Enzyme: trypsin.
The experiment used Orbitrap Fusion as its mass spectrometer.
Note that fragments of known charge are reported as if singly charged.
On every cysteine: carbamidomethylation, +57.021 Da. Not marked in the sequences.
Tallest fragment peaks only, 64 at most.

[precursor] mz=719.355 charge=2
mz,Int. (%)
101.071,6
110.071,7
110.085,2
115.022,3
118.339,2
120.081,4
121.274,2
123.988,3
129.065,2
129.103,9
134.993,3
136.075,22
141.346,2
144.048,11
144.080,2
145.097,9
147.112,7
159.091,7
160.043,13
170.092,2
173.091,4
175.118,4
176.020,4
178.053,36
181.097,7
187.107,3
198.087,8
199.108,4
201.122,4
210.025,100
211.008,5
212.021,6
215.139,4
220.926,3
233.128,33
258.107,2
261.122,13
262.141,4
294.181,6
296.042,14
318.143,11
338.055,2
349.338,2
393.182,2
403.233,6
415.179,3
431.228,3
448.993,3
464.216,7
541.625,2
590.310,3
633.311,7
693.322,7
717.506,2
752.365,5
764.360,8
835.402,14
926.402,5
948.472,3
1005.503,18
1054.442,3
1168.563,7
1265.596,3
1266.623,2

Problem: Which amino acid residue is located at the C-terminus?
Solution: That is lysine (K).

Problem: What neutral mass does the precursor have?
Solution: Evaluating 2 × (m/z − 1.00728) gives 1436.695 Da.

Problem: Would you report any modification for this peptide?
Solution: The answer is no.

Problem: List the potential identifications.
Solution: TAPYGLAATQAMDK (confidence 99%)

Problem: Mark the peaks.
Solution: y1+ (147.112), y2+ (262.141), y3+ (393.182), y4+ (464.216), y6+ (693.322), y7+ (764.360), y8+ (835.402), y9+ (948.472), y10+ (1005.503), y11+ (1168.563), y12++ (633.311), b2+ (173.091), y1-H2O+ (129.103), a2+ (145.097), internal PYG (318.143), internal PYGL (431.228), imm. Q (101.071), imm. Y (136.075)

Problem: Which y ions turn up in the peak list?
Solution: y1, y2, y3, y4, y6, y7, y8, y9, y10, y11 and y12.

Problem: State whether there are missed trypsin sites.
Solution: Missed cleavages: none.

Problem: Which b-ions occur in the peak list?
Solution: b2.

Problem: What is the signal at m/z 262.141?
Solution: The peak at m/z 262.141 comes from y2+, that is, the last 2 residues (DK), charge 1+.